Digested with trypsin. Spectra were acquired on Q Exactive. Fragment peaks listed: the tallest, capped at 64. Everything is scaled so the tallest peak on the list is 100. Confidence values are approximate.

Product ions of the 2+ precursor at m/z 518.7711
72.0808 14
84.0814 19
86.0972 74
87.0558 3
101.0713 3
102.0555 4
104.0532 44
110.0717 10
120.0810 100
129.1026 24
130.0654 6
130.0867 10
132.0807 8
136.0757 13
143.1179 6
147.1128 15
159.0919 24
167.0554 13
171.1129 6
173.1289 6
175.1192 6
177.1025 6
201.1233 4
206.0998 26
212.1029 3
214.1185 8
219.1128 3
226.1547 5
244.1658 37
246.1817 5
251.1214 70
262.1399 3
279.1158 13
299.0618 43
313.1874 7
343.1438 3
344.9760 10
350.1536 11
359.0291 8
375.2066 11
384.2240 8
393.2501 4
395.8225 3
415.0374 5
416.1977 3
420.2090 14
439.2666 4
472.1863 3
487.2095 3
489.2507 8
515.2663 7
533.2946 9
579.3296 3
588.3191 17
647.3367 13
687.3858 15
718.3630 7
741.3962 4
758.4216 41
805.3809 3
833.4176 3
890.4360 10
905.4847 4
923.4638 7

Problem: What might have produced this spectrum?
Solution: MFAVVNMPK [99%]

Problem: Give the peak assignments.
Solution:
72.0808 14 immonium V
84.0814 19 immonium K-NH3
86.0972 74 unknown
87.0558 3 immonium N
101.0713 3 unknown
102.0555 4 unknown
104.0532 44 immonium M
110.0717 10 unknown
120.0810 100 immonium F
129.1026 24 y1-H2O
130.0654 6 unknown
130.0867 10 y1-NH3
132.0807 8 unknown
136.0757 13 unknown
143.1179 6 internal AV-CO
147.1128 15 y1
159.0919 24 unknown
167.0554 13 unknown
171.1129 6 internal AV
173.1289 6 unknown
175.1192 6 unknown
177.1025 6 unknown
201.1233 4 unknown
206.0998 26 unknown
212.1029 3 unknown
214.1185 8 internal VN
219.1128 3 internal FA
226.1547 5 y2-H2O
244.1658 37 y2
246.1817 5 unknown
251.1214 70 a2
262.1399 3 unknown
279.1158 13 b2
299.0618 43 unknown
313.1874 7 internal VVN
343.1438 3 internal NMP
344.9760 10 unknown
350.1536 11 b3
359.0291 8 unknown
375.2066 11 y3
384.2240 8 internal AVVN
393.2501 4 unknown
395.8225 3 unknown
415.0374 5 unknown
416.1977 3 unknown
420.2090 14 unknown
439.2666 4 unknown
472.1863 3 unknown
487.2095 3 unknown
489.2507 8 y4
515.2663 7 unknown
533.2946 9 unknown
579.3296 3 unknown
588.3191 17 y5
647.3367 13 unknown
687.3858 15 y6
718.3630 7 unknown
741.3962 4 y7-NH3
758.4216 41 y7
805.3809 3 unknown
833.4176 3 unknown
890.4360 10 b8
905.4847 4 y8
923.4638 7 unknown
Likely also present: FGWNISADK, charge 2, m/z 519.26; its peaks: y2 262.1399, y4 420.2090, y5 533.2946, y6 647.3367, y7 833.4176